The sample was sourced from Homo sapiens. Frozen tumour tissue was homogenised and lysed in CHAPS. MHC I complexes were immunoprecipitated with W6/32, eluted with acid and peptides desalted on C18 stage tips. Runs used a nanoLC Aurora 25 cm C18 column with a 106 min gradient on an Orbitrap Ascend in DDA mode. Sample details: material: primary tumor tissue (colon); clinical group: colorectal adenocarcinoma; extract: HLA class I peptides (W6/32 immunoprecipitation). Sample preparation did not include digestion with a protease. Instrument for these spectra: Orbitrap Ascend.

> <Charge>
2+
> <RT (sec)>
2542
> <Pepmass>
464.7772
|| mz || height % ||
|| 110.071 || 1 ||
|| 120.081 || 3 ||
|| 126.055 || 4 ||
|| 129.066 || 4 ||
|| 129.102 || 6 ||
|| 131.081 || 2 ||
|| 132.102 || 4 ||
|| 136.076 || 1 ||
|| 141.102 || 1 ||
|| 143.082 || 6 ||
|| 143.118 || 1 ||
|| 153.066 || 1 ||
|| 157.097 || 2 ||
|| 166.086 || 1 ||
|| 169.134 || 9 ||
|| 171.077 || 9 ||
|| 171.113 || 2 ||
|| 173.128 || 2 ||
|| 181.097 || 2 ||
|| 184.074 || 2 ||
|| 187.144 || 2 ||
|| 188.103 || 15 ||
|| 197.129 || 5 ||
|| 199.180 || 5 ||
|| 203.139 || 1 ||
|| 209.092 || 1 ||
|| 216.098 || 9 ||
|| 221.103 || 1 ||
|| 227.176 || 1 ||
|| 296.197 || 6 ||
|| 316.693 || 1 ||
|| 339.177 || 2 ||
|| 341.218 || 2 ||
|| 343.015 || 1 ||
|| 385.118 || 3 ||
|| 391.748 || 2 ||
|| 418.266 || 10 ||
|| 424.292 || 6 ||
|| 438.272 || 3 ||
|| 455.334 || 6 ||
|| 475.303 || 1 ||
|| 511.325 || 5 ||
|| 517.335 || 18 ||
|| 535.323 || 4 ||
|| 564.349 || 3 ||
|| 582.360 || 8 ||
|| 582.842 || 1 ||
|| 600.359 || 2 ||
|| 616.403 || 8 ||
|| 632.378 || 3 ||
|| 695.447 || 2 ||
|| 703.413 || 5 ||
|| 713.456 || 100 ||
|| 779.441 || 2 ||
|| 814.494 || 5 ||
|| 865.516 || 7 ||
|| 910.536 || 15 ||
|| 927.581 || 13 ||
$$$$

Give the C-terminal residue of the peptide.
That is leucine or isoleucine (L/I).

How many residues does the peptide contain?
9 amino acid residues.

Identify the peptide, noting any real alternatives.
NTPVVKSAL 99%

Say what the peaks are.
132.102 -> y1, 203.139 -> y2, 418.266 -> y4, 517.335 -> y5, 616.403 -> y6, 713.456 -> y7, 216.098 -> b2, 695.447 -> y7-H2O, 779.441 -> b8-H2O, 188.103 -> a2, 169.134 -> internal-PV-CO, 197.129 -> internal-PV, 296.197 -> internal-PVV, 424.292 -> internal-PVVK, 511.325 -> internal-PVVKS, 582.360 -> internal-PVVKSA

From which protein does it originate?
Baculoviral IAP repeat-containing protein 2 (BIRC2, Q13490), residues 392 to 400.

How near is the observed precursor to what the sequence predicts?
The calculated m/z is 464.7767, so the error is +1.0 ppm.